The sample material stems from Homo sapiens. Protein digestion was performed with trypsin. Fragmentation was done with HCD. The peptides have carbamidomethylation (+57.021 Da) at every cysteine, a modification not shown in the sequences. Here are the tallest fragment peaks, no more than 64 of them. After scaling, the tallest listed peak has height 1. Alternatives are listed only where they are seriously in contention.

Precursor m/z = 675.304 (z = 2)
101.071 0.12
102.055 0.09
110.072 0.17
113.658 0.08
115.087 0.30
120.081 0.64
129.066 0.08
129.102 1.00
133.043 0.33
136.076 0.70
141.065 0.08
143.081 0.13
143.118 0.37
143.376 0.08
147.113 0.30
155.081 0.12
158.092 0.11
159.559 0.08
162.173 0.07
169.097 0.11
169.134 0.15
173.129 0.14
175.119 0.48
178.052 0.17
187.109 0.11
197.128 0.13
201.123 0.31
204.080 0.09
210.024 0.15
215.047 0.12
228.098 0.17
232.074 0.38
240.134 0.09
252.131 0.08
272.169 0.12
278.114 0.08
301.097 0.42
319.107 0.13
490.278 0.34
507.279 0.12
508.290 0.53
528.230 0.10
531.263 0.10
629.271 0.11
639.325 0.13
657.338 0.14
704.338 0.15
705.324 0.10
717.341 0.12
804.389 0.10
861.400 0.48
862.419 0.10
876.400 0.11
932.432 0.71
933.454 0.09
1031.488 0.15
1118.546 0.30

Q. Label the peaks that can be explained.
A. y(1) +R at 175.119; y(2) +P at 272.169; y(4) +VC at 531.263; y(5) +W at 717.341; y(6) +S at 804.389; y(7) +G at 861.400; y(8) +A at 932.432; y(10) +SV at 1118.546; b(2) +AC at 232.074; b(3) +S at 319.107; y(1)-NH3 at 158.092; b(3)-H2O at 301.097; b(6)-H2O at 528.230; a(2) at 204.080; immonium C(cam) at 133.043

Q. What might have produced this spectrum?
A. ACSVAGSWVCPR
Confidence in the match: 90%